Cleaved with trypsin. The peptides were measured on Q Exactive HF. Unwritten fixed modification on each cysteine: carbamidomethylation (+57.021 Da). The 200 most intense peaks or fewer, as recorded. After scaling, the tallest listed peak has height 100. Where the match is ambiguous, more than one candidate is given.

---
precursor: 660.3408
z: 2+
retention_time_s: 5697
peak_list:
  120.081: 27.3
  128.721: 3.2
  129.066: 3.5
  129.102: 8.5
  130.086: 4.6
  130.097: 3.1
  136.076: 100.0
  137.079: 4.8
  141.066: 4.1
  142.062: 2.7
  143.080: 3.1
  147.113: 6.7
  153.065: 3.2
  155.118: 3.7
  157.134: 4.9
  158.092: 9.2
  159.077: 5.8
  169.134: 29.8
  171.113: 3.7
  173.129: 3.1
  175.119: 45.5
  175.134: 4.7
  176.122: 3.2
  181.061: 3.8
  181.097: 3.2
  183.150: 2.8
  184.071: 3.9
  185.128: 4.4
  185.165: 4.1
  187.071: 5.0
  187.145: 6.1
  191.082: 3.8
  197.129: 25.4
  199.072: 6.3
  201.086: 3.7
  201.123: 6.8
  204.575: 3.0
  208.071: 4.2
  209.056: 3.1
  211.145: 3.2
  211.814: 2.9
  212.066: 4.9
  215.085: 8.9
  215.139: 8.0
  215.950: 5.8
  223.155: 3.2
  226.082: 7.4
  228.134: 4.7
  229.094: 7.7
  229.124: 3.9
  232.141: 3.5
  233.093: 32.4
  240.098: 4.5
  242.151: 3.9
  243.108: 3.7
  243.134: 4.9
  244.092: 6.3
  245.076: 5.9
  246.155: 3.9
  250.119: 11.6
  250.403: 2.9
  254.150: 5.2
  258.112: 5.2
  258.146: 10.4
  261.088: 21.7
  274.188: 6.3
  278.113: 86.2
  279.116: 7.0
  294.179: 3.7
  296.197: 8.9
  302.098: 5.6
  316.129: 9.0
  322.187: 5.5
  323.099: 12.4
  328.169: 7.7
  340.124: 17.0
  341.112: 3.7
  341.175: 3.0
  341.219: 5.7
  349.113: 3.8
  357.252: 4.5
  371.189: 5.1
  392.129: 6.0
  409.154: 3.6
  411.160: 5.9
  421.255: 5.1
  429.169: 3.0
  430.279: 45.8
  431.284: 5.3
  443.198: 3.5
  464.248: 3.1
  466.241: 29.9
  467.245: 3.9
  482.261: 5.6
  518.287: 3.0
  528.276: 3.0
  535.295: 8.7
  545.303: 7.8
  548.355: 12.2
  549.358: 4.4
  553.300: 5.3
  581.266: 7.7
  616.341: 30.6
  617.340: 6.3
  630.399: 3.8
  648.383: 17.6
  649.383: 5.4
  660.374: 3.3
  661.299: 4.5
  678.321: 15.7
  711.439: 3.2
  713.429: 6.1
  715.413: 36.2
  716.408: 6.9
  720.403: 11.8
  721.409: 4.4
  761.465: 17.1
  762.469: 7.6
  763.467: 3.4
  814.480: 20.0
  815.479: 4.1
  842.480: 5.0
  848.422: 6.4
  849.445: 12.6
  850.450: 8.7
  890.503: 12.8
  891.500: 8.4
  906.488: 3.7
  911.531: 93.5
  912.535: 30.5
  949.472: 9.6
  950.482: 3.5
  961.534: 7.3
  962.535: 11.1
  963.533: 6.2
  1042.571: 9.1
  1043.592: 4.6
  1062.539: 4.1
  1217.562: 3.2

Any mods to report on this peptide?
No, nothing to report.

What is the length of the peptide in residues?
12 residues long.

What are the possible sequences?
YNMPVVADAIAR - 99%

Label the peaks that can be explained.
| m/z | ion |
|---|---|
| 136.076 | imm Y |
| 137.079 | imm Y 13C |
| 157.134 | int AI-CO |
| 158.092 | y(1)-NH3 |
| 159.077 | int AD-CO |
| 169.134 | int PV-CO |
| 171.113 | int VA |
| 175.119 | y(1) |
| 176.122 | y(1) 13C |
| 185.128 | int AI |
| 187.071 | int AD |
| 197.129 | int PV |
| 246.155 | y(2) |
| 250.119 | a(2) |
| 261.088 | b(2)-NH3 |
| 278.113 | b(2) |
| 279.116 | b(2) 13C |
| 296.197 | int PVV |
| 328.169 | int MPV |
| 392.129 | b(3)-NH3 |
| 409.154 | b(3) |
| 430.279 | y(4) |
| 431.284 | y(4) 13C |
| 482.261 | int PVVAD |
| 528.276 | y(5)-NH3 |
| 545.303 | y(5) |
| 553.300 | int PVVADA |
| 616.341 | y(6) |
| 617.340 | y(6) 13C |
| 715.413 | y(7) |
| 814.480 | y(8) |
| 815.479 | y(8) 13C |
| 911.531 | y(9) |
| 912.535 | y(9) 13C |
| 1042.571 | y(10) |
Further peaks fit a co-eluting peptide: ENNAEIINFVR (2+), giving b(2) 244.092, y(2) 274.188, y(3) 421.255, y(4) 535.295, y(5) 648.383, y(6) 761.465, y(7) 890.503